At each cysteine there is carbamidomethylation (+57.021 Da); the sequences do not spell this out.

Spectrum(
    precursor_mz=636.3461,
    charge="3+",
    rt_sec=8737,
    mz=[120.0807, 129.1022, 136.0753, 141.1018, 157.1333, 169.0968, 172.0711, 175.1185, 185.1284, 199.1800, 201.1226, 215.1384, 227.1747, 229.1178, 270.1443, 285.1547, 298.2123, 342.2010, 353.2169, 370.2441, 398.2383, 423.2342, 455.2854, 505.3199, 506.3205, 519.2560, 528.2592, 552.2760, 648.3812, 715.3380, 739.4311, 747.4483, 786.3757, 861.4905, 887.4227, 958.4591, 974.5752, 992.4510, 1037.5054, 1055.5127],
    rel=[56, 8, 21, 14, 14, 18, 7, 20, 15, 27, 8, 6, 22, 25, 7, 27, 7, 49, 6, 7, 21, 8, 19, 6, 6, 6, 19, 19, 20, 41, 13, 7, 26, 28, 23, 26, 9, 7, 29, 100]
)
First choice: IDILIGNIPATAYETFR 0.99
Modifications: none; Elemental formula: C88H139N21O26; Theoretical neutral mass: 1906.0200 Da; Mass error: -1.9 ppm; Backbone bonds with an ion: 12 of 16; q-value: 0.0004; Precursor neutral mass: 1906.016 Da
Identified fragments:
175.1185 → y1
423.2342 → y3
552.2760 → y4
715.3380 → y5
786.3757 → y6
887.4227 → y7
958.4591 → y8
1055.5127 → y9
528.2592 → y9++
229.1178 → b2
342.2010 → b3
455.2854 → b4
739.4311 → b7
1037.5054 → y9-H2O
519.2560 → y9-H2O++
201.1226 → a2
141.1018 → int. PA-CO
169.0968 → int. PA
172.0711 → int. GN
199.1800 → int. IL-CO
227.1747 → int. IL
270.1443 → int. PAT
285.1547 → int. IGN
398.2383 → int. LIGN
120.0807 → imm(F)
136.0753 → imm(Y)

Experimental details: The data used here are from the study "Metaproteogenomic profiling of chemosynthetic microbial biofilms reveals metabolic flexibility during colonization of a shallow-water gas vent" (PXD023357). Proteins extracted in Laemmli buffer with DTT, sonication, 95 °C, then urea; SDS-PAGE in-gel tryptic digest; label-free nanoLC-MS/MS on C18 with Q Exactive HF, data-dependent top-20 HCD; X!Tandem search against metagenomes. Peptides were generated by digestion with trypsin.